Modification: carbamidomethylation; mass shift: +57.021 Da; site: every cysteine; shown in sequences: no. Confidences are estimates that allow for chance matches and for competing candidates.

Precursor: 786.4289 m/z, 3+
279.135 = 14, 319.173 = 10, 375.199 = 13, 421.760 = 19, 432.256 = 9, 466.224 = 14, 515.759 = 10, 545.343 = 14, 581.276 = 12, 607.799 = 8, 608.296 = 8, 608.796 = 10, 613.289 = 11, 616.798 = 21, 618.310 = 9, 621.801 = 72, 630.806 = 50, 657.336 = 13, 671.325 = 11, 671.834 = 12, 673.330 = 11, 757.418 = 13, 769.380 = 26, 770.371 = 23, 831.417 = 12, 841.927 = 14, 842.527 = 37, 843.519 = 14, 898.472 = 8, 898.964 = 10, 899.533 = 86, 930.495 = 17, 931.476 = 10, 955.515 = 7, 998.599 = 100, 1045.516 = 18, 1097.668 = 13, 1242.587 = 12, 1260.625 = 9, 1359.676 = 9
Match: no reliable match
Measured neutral mass: 2356.265 Da

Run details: Sample from Myxococcus xanthus DK 1622. Experimental condition: strain: DK1622 background; material: cells. The digesting enzyme was trypsin. Recorded with HCD fragmentation (instrument: Orbitrap Exploris 480).